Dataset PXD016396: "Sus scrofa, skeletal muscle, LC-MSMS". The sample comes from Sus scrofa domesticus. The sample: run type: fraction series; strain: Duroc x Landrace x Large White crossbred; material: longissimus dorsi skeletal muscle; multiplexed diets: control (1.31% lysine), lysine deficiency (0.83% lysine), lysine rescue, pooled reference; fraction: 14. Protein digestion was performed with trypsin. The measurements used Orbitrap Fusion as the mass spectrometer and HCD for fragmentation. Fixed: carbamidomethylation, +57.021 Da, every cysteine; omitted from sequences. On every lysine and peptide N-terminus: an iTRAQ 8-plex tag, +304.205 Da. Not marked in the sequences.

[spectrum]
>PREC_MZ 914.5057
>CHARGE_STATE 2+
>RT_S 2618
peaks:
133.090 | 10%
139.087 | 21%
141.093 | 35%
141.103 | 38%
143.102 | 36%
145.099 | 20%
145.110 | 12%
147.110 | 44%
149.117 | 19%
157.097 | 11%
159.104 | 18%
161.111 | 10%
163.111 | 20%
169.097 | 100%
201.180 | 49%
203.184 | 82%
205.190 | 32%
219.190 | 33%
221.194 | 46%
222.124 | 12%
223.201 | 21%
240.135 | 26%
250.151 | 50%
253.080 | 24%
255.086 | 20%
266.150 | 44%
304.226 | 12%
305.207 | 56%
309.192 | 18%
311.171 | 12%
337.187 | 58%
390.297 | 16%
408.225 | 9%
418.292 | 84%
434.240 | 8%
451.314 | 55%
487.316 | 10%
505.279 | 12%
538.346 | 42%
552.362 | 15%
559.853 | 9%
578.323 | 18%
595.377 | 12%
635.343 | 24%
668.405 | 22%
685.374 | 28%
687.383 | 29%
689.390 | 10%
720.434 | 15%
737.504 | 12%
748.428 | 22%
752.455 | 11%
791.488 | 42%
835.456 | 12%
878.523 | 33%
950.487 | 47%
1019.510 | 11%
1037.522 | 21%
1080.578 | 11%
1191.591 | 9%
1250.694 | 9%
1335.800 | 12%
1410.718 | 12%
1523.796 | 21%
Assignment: ICGLSDSPGVSK
Chance of being right: 99%
Runners-up: nothing close
Mods: only the fixed ones
Explained intensity: 29%
Neutral mass: 1826.997 Da
Cleavage: one end was not made by the enzyme
Residues the ladder does not order: P8-G9
Explained peaks: a1 (390.30), b1 (418.29), y1 (451.31), y2 (538.35), b2 (578.32), b3 (635.34), a4 (720.43), b4 (748.43), y5 (791.49), b5 (835.46), y6 (878.52), b6 (950.49), b7-H2O (1019.51), b7 (1037.52), y8 (1080.58), b9 (1191.59), y10 (1250.69), y11 (1410.72)